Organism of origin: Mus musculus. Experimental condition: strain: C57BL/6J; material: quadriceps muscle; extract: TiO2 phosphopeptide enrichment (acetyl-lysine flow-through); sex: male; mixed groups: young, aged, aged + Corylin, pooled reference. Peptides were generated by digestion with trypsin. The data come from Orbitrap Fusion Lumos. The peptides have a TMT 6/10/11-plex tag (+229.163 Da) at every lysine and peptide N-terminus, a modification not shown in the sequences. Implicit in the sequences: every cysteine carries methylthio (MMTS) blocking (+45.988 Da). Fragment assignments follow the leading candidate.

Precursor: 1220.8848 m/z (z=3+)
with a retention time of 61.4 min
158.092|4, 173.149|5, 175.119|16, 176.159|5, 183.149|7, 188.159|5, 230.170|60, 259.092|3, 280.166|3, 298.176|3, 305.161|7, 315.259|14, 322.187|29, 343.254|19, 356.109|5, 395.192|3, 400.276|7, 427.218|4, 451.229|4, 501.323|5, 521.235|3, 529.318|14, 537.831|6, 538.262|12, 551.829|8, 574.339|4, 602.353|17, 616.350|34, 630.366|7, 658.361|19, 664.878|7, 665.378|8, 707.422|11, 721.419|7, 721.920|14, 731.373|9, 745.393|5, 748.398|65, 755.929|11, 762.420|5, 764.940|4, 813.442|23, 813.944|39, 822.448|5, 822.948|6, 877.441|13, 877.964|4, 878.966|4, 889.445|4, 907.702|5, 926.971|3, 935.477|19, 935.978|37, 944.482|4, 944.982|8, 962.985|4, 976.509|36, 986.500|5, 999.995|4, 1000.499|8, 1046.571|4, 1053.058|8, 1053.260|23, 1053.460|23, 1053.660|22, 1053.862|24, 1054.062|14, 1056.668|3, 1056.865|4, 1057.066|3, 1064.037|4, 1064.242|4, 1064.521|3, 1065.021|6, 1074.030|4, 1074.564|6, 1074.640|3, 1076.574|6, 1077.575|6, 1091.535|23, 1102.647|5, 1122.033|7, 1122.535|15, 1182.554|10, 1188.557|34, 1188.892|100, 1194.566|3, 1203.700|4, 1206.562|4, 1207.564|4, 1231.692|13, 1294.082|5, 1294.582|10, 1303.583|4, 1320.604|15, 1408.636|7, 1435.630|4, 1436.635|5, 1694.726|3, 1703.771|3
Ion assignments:
748.398: y6
230.170: intact tag
813.944: b11-98^2 M+1
935.978: b13-98^2 M+1
976.509: y8
616.350: b7^2
1188.557: y10-18
322.187: y2
1091.535: y9
813.442: b11-98^2
935.477: b13-98^2
658.361: b4
343.254: b1
175.119: y1
1122.535: b16-98^2 M+1
1320.604: y11
529.318: b3
315.259: a1
1231.692: b7
877.441: y7
538.262: y4
755.929: b10-98^2
1294.582: b19-98^2 M+1
731.373: y6-17
665.378: b8^2 M+1
1000.499: b14-98^2 M+1
551.829: b6^2
721.419: b9^2
305.161: y2-17
630.366: a4
1122.033: b16-98^2
400.276: b2
664.878: b8^2
1065.021: b15-98^2 M+1
1102.647: b6
745.393: b5
1294.082: b19-98^2
501.323: a3
1436.635: y12 M+1
1435.630: y12
427.218: internal-EPIS
158.092: y1-17
1303.583: y11-17
1207.564: y10 M+1
1206.562: y10
451.229: y3
1203.700: a7
999.995: b14-98^2
574.339: internal-ESK
877.964: b12-98^2
1064.521: b15-98^2
259.092: internal-EE
521.235: y4-17
298.176: internal-PIS
280.166: internal-PIS-18
Likeliest peptide: LGEESKEPLS(ph)DEDEEDNDDVEPISEFR
Estimated probability: 0.99
Other possibilities: n/a
Modifications: phosphorylation on S10
Chemical formula: C145[13C]8H237N34[15N]2O65P
Cleavages seen: 20 of 26
Precursor neutral mass: 3659.633 Da
Order not fixed by the main ion series: S10-E15, P22-I23